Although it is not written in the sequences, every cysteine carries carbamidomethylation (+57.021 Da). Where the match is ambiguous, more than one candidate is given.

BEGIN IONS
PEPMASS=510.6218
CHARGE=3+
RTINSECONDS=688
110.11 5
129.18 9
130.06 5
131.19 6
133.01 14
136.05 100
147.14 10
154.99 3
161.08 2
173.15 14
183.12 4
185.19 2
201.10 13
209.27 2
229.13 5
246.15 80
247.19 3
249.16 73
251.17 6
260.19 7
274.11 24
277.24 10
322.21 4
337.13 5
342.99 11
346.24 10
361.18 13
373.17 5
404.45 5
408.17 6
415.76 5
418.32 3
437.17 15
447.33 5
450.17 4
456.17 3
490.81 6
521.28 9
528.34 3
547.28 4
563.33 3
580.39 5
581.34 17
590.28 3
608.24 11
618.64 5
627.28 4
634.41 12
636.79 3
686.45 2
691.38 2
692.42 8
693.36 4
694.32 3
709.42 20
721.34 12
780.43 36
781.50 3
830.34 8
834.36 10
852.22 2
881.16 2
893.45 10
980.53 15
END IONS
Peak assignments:
- immonium H, 110.11
- immonium Y, 136.05
- y_1, 147.14
- a_2, 249.16
- y_2, 260.19
- b_2, 277.24
- y_3, 373.17
- b_3, 437.17
- y_8²⁺, 447.33
- y_9²⁺, 490.81
- y_10²⁺, 547.28
- y_5-H2O, 563.33
- y_5, 581.34
- y_6, 709.42
- y_7, 780.43
- y_7 13C, 781.50
- y_8, 893.45
- y_9, 980.53
Candidates, best first:
#1 YLCISLAQAHILK (prob. 99%)
Modified residues: only the fixed ones
Chemical formula: C70H116N18O18S
Calculated mass: 1528.8436 Da
Share of listed intensity explained: 48%
Bond coverage: 10 of 12
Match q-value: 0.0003
Measured neutral mass: 1528.844 Da

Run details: The digesting enzyme was trypsin. Acquisition instrument: Orbitrap Fusion Lumos. MS2 resolution: low (0.5 m/z tolerance).